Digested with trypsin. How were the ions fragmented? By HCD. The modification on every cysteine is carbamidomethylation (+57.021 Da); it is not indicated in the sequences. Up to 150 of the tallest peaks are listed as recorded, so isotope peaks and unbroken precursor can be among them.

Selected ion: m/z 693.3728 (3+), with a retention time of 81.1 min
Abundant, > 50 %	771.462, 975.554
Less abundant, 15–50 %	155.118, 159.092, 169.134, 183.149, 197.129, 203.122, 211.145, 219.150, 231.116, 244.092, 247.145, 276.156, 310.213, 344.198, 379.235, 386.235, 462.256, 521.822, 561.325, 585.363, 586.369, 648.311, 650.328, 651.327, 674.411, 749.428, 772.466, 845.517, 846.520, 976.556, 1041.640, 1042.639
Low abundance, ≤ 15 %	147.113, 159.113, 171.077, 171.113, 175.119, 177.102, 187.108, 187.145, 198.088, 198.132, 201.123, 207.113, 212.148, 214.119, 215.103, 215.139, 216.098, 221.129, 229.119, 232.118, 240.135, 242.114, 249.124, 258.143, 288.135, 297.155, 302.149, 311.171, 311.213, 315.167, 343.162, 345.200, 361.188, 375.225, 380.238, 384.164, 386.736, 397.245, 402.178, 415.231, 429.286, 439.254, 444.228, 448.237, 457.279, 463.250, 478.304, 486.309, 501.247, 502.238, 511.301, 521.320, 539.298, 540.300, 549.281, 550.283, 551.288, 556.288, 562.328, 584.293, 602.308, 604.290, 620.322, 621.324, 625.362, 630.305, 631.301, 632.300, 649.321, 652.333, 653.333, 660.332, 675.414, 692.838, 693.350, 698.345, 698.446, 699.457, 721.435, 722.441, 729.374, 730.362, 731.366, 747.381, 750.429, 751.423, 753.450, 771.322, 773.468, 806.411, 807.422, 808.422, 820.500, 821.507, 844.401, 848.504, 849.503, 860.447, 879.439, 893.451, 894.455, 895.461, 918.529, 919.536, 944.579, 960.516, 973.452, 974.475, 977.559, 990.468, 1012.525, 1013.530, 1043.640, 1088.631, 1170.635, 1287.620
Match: FVNTWVDQIGFPLVSVEK - firm, 99%
Mods: none; Molecular formula: C99H148N22O27; Calculated monoisotopic mass: 2077.0884 Da; Mass error: +3.9 ppm; Residues whose order the peaks leave open: F1-V2, T4-W5, D7-Q8
Annotation:
  147.113 y(1)
  276.156 y(2)
  375.225 y(3)
  462.256 y(4)
  561.325 y(5)
  674.411 y(6)
  771.462 y(7)
  386.235 y(7)(2+)
  918.529 y(8)
  975.554 y(9)
  1088.631 y(10)
  247.145 b(2)
  361.188 b(3)
  648.311 b(5)
  747.381 b(6)
  990.468 b(8)
  258.143 y(2)-H2O
  753.450 y(7)-H2O
  444.228 b(4)-H2O
  630.305 b(5)-H2O
  729.374 b(6)-H2O
  730.362 b(6)-NH3
  844.401 b(7)-H2O
  973.452 b(8)-NH3
  219.150 a(2)
  620.322 a(5)
  297.155 internal VNT-H2O
  302.149 internal GFP
  310.213 internal PLV
  315.167 internal VNT
  343.162 internal VDQ
  384.164 internal NTW-H2O
  397.245 internal PLVS
  402.178 internal NTW
  457.279 internal FPLV
  501.247 internal VNTW
  159.092 immonium W
  386.736 y(7)(2+) 13C
  562.328 y(5) 13C
  621.324 a(5) 13C
  675.414 y(6) 13C
  731.366 b(6)-NH3 13C
  772.466 y(7) 13C
  773.468 y(7) 13C2
  919.536 y(8) 13C
  976.556 y(9) 13C
  977.559 y(9) 13C2